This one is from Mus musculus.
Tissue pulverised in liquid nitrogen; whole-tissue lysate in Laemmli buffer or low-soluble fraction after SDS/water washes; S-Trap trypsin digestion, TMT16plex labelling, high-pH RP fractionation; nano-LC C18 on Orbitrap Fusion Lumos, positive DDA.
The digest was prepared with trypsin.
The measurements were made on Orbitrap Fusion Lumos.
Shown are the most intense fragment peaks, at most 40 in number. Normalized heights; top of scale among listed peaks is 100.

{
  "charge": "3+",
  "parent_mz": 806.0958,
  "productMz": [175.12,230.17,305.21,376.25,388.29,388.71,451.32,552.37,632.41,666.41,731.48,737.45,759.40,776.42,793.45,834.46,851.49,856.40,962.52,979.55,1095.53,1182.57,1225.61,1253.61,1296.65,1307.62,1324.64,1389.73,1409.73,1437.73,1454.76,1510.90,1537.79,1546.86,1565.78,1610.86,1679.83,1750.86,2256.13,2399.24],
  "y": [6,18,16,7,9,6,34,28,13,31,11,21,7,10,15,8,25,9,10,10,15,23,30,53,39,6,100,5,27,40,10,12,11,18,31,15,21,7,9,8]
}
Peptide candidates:
* [TMTpro]-GREEW[Trp->Kynurenin]ESAALQNANTK[TMTpro] 85%
Mods: a TMTpro tag on the N-terminus, oxidation to kynurenine on W5 and a TMTpro tag on K16
Chemical formula: C90[13C]14H168N26[15N]4O35
Calculated monoisotopic mass: 2415.2639 Da
Share of listed intensity explained: 79%
Bond coverage: 11 of 15
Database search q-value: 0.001
Protein match: E3 ubiquitin-protein ligase UBR4 (Ubr4, A2AN08)
Position in protein: 4897-4912
Measured neutral mass: 2415.266 Da
Matched peaks:
y1: 451.32
y2: 552.37
y3: 666.41
y4: 737.45
y5: 851.49
y6: 979.55
b4: 776.42
b4 2+: 388.71
b6: 1095.53
b7: 1182.57
b8: 1253.61
b9: 1324.64
b10: 1437.73
b11: 1565.78
b12: 1679.83
b13: 1750.86
y5-NH3: 834.46
y6-NH3: 962.52
b4-NH3: 759.40
b9-NH3: 1307.62
a8: 1225.61
a9: 1296.65
a10: 1409.73
a11: 1537.79
whole tag: 305.21